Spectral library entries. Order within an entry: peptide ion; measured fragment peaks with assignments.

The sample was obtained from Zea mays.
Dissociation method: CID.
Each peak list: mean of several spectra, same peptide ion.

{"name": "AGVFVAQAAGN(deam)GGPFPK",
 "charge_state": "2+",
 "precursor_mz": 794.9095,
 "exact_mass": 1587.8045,
 "Mz": [1216.617, 1214.598, 1156.551, 1115.535, 1044.496, 1029.482, 1027.455, 1026.482, 917.434, 845.401, 796.943, 796.925, 796.881, 785.885, 774.368, 745.397, 739.343, 717.344, 681.339, 673.370, 619.285, 602.330, 588.314, 562.327, 559.268, 545.298, 517.307, 517.266, 514.243, 500.285, 474.264, 447.236, 446.271, 401.216, 399.229, 375.199, 368.198, 347.202, 327.196, 228.129],
 "abundance": [13, 37, 10, 100, 58, 9, 20, 11, 58, 81, 9, 11, 14, 8, 96, 13, 9, 33, 10, 11, 9, 22, 8, 16, 10, 55, 22, 16, 9, 11, 29, 14, 17, 11, 12, 53, 8, 15, 19, 9],
 "annotation": ["", "y13", "", "y12", "b12", "", "b12-NH3", "b12-H2O", "", "y9", "", "", "", "precursor-H2O^2", "y8", "", "", "y7", "y14^2", "b7", "", "y6", "", "", "", "b6", "a6", "", "y11-NH3^2", "", "b5", "", "a5", "", "", "b4", "", "a4", "", "b3"]}
Match confidence: 0.99